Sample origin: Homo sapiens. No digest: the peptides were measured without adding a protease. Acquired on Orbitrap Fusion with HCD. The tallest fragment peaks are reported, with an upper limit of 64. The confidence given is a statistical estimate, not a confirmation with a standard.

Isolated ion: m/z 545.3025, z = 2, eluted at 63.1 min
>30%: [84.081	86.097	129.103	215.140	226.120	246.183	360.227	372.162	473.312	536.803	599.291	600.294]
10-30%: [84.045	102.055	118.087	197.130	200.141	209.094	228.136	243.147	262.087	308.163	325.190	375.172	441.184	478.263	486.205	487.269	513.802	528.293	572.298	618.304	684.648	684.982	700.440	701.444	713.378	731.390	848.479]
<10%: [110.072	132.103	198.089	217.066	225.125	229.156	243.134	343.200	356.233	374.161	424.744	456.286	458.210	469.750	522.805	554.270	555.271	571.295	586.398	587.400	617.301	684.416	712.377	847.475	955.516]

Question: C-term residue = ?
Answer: V = valine.

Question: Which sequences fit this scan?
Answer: ELM(ox)NILNKV
Probability correct: 0.99

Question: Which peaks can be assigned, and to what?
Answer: immonium E-H2O at 84.045 | immonium K-NH3 at 84.081 | immonium L/I at 86.097 | a1 at 102.055 | y1 at 118.087 | a2 at 215.140 | b2-H2O at 225.125 | y2-NH3 at 229.156 | b2 at 243.134 | y2 at 246.183 | y3-NH3 at 343.200 | LNK internal at 356.233 | y3 at 360.227 | b3-H2O at 372.162 | LM(ox)N internal at 375.172 | y4-NH3 at 456.286 | y4 at 473.312 | b4-H2O at 486.205 | y5 at 586.398 | b5-H2O at 599.291 | b5 at 617.301 | y6 at 700.440 | b6-H2O at 712.377 | y7 at 847.475